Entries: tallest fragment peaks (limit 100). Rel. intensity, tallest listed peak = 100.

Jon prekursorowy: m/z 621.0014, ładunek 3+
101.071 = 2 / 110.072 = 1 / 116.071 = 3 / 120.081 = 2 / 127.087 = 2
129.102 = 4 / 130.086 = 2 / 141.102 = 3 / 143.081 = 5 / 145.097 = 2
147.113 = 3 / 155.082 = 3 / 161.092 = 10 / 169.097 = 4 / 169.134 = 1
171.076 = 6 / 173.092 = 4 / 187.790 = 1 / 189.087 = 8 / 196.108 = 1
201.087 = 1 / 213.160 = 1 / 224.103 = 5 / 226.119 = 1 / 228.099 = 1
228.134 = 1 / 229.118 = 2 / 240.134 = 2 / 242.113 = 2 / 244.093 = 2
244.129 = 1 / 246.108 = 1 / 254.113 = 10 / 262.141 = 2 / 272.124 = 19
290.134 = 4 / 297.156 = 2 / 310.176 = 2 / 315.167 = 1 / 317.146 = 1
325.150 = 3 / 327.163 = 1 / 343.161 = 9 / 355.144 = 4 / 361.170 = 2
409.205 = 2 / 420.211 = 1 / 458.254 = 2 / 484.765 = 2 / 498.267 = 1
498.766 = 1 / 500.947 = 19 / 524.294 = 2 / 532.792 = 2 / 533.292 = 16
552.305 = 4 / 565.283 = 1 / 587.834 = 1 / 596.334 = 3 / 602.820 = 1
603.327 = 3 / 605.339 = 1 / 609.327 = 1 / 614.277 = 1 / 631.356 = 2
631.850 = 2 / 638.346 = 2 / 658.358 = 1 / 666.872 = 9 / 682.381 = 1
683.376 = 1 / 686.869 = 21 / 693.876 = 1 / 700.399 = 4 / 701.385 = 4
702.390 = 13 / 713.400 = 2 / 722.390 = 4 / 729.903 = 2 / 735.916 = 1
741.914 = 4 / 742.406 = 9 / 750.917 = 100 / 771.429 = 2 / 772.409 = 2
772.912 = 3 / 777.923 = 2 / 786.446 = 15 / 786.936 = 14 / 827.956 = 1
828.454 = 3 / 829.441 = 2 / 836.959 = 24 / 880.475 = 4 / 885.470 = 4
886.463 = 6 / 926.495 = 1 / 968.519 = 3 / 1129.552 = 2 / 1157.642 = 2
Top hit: TSTAPAASPNVRRLEYK - 0.99
Error: -1.6 ppm; Matched intensity: 56%; Order not fixed by the main ion series: P9-R13, L14-E15
Explained peaks: y1 +K = 147.113 | y2 +Y = 310.176 | y4 +LE = 552.305 | y9^2+ = 587.834 | y10^2+ +S = 631.356 | y11^2+ +A = 666.872 | y12^2+ +A = 702.390 | y13^2+ +P = 750.917 | y15^2+ +TA = 836.959 | y16^2+ +S = 880.475 | b2 +TS = 189.087 | b3 +T = 290.134 | b4 +A = 361.170 | y1-18 = 129.102 | y1-17 = 130.086 | y9-17 = 1157.642 | y11-17^2+ = 658.358 | y12-17^2+ = 693.876 | y13-18^2+ = 741.914 | y13-17^2+ = 742.406 | y14-17^2+ = 777.923 | y15-18^2+ = 827.956 | b2-18 = 171.076 | b3-18 = 272.124 | b4-18 = 343.161 | a2 = 161.092 | a3 = 262.141 | internal-AP-28 = 141.102 | internal-AA = 143.081 | internal-TA-28 = 145.097 | internal-TA-18 = 155.082 | internal-AP = 169.097 | internal-TA = 173.092 | internal-APA = 240.134

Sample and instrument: Biological source: Homo sapiens. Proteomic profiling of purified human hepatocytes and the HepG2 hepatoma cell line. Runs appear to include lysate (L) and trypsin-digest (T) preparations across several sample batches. Recorded for this sample: method: Q Exactive, LC-MS/MS. Digestion of the proteins employed trypsin. Fragmented using HCD.